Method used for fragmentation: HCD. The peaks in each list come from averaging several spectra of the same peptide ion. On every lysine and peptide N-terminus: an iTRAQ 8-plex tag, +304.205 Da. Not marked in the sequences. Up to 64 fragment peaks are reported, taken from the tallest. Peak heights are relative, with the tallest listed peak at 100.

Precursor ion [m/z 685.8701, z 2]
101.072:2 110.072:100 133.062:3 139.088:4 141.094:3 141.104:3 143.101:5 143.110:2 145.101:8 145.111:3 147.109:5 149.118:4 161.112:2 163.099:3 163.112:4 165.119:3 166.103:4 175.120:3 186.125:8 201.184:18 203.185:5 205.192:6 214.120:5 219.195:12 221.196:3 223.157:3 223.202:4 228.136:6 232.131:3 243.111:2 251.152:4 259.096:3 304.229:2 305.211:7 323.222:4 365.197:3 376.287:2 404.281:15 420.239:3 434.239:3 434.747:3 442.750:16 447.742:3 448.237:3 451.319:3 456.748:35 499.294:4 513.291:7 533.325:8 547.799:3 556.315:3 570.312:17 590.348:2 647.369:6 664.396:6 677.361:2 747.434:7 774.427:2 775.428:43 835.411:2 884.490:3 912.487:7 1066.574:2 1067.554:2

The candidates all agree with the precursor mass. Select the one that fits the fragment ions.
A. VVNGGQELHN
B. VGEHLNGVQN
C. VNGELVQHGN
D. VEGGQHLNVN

VEGGQHLNVN, option D. For the b and y ions, the match counts are 2 for A, 3 for B, 2 for C and 11 for D.

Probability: 99%
Ions assigned:
101.07  immonium Q
110.07  immonium H
133.06  y1
214.12  y2-H2O
223.16  internal HL-CO
228.14  internal LN
232.13  y2
243.11  internal GGQ
251.15  internal HL
305.21  whole tag
365.20  internal HLN
376.29  a1
404.28  b1
447.74  b6-H2O 2+
448.24  b6-NH3 2+
456.75  b6 2+
513.29  b7 2+
533.33  b2
570.31  b8 2+
590.35  b3
647.37  b4
677.36  precursor-NH3 2+
747.43  a5
775.43  b5
884.49  a6
912.49  b6